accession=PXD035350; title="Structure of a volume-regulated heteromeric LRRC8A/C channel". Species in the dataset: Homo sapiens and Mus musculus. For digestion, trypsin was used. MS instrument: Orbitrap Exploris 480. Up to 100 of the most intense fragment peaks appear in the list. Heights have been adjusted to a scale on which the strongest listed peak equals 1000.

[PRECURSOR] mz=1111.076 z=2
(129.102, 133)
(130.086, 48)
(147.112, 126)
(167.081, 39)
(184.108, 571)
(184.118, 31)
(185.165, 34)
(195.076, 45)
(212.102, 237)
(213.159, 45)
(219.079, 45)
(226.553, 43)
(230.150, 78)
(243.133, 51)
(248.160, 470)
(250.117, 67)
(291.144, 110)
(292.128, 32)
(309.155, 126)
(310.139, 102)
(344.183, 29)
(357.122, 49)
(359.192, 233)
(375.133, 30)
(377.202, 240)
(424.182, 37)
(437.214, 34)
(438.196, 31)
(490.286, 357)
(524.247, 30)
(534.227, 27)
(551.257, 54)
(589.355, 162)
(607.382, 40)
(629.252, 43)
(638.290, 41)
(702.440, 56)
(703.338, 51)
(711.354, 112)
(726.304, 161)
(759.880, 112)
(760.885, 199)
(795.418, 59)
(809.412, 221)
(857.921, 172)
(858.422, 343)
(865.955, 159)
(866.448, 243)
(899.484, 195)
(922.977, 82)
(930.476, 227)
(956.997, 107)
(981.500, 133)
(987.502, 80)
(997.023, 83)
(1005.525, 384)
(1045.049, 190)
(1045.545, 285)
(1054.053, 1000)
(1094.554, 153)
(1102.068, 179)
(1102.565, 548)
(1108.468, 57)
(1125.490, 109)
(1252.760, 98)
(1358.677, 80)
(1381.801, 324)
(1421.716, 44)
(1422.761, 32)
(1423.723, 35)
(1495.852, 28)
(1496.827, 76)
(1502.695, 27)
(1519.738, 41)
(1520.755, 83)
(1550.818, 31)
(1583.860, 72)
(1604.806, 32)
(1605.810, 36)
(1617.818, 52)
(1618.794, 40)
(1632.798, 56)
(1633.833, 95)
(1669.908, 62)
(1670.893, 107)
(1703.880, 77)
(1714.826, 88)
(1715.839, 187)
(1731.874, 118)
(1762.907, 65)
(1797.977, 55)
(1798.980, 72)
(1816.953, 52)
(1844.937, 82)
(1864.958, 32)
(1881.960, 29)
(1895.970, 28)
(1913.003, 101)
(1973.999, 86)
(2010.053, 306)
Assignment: NPPNQSSN(+0.98)ERPPSLLVIETK [95%]
PTMs: deamidation on N8
Elemental formula: C95H157N27O34
Calculated mass: 2220.1386 Da
Matched intensity: 71%
Backbone bonds with an ion: 15 of 19
Neutral mass: 2220.137 Da
Annotated peaks: 147.112 [y1], 248.160 [y2], 377.202 [y3], 490.286 [y4], 589.355 [y5], 702.440 [y6], 1252.760 [y11], 1381.801 [y12], 1496.827 [y13], 1583.860 [y14], 1670.893 [y15], 1913.003 [y17], 956.997 [y17++], 2010.053 [y18], 1005.525 [y18++], 1054.053 [y19++], 212.102 [b2], 309.155 [b3], 551.257 [b5], 638.290 [b6], 1125.490 [b10], 1632.798 [b15], 1731.874 [b16], 1844.937 [b17], 922.977 [b17++], 1973.999 [b18], 987.502 [b18++], 129.102 [y1-H2O], 130.086 [y1-NH3], 230.150 [y2-H2O], 359.192 [y3-H2O], 1895.970 [y17-NH3], 997.023 [y18-NH3++], 1045.049 [y19-H2O++], 1045.545 [y19-NH3++], 195.076 [b2-NH3], 291.144 [b3-H2O], 292.128 [b3-NH3], 534.227 [b5-NH3], 1108.468 [b10-NH3], 1502.695 [b14-NH3], 1714.826 [b16-NH3], 857.921 [b16-NH3++], 184.108 [a2], 1604.806 [a15], 1816.953 [a17], 1102.068 [precursor-H2O++], 1102.565 [precursor-NH3++], 185.165 [int. LV-CO], 213.159 [int. LV], 243.133 [int. IE], 344.183 [int. IET], 437.214 [int. PPNQ], 524.247 [int. PPNQS], 607.382 [int. PPSLLV], 629.252 [int. PNQSSN(+0.98)], 858.422 [b16-NH3++ 13C], 1605.810 [a15 13C]